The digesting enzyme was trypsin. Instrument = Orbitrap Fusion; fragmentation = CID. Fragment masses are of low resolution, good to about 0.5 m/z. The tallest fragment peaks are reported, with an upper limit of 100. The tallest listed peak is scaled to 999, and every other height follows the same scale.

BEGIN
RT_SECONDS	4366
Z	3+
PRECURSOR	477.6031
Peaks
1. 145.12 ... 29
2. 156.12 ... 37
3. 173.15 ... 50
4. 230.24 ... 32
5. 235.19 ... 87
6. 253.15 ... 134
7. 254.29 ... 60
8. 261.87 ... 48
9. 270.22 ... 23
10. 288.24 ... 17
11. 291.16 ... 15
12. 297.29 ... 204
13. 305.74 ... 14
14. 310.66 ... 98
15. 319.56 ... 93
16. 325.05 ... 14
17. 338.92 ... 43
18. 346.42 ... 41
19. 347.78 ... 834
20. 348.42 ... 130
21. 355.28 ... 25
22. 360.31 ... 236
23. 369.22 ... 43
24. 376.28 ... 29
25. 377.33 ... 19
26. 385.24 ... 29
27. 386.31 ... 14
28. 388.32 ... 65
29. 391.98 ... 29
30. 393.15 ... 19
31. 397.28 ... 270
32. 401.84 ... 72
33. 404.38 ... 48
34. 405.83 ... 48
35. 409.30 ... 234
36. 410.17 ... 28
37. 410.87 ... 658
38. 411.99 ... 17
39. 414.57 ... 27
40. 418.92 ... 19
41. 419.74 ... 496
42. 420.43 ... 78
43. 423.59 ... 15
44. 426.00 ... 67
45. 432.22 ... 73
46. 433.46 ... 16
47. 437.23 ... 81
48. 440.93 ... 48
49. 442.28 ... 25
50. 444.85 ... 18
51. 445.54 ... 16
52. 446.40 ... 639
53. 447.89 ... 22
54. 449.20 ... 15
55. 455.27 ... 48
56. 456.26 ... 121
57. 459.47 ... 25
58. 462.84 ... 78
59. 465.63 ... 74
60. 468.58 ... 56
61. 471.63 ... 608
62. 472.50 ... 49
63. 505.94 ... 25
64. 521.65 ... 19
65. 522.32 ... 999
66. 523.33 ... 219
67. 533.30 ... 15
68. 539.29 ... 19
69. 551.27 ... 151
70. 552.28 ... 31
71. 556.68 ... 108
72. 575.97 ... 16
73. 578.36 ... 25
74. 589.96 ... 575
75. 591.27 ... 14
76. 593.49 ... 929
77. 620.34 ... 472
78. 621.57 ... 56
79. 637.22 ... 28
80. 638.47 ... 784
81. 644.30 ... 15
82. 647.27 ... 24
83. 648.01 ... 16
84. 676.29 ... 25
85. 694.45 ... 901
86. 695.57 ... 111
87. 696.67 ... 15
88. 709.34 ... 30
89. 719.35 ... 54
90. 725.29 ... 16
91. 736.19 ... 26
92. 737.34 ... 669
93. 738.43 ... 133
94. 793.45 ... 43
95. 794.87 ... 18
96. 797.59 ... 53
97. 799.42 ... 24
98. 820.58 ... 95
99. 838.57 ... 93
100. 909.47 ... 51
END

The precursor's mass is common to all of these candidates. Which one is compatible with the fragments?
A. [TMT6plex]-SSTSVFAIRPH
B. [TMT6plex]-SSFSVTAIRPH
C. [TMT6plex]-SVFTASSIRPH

B
Matched b and y ions: 13 for A, 19 for B and 10 for C.

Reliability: 0.99
Annotation: 156.12 [y1+] | 235.19 [y2-H2O+] | 253.15 [y2+] | 297.29 [y5++] | 347.78 [y6++] | 360.31 [b5-H2O++] | 376.28 [a2+] | 397.28 [y7++] | 404.38 [b2+] | 409.30 [y3+] | 410.17 [y3+ M+1] | 410.87 [b6-H2O++] | 419.74 [b6++] | 440.93 [y8++] | 446.40 [b7-H2O++] | 471.63 [precursor-H2O+++] | 522.32 [y4+] | 551.27 [b3+] | 552.28 [b3+ M+1] | 589.96 [b9++] | 593.49 [y5+] | 620.34 [b4-H2O+] | 638.47 [b10++ or b4+] | 694.45 [y6+] | 695.57 [y6+ M+1] | 737.34 [b5+] | 738.43 [b5+ M+1] | 793.45 [y7+] | 838.57 [b6+] | 909.47 [b7+]